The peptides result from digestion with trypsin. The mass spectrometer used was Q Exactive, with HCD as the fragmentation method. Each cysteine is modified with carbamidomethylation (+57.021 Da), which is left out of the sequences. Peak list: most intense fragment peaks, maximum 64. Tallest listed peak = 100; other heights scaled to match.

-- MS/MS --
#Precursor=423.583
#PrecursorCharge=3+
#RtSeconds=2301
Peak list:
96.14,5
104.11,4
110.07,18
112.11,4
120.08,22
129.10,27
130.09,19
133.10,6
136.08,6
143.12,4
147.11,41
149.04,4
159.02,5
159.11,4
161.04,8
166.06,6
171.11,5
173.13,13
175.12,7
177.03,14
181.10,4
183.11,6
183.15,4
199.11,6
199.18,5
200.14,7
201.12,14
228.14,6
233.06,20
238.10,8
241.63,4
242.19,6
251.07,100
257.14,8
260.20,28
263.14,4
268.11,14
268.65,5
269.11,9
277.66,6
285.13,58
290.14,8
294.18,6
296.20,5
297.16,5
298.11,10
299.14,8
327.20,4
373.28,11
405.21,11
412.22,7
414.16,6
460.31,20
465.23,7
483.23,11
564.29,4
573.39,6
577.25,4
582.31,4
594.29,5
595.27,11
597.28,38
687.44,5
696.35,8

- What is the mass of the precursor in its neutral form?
  1267.727 Da, from (m/z − 1.00728) × 3.

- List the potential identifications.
  FHPTVNLSILK (99%)

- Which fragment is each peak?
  {"147.11": "y1", "260.20": "y2", "373.28": "y3", "460.31": "y4", "573.39": "y5", "687.44": "y6", "285.13": "b2", "483.23": "b4", "582.31": "b5", "696.35": "b6", "129.10": "y1-H2O", "130.09": "y1-NH3", "242.19": "y2-H2O", "257.14": "a2", "412.22": "int. PTVN", "110.07": "H immonium", "120.08": "F immonium"}

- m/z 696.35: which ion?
  You are looking at b6 at m/z 696.35, which corresponds to the first 6 residues (FHPTVN), charge 1+.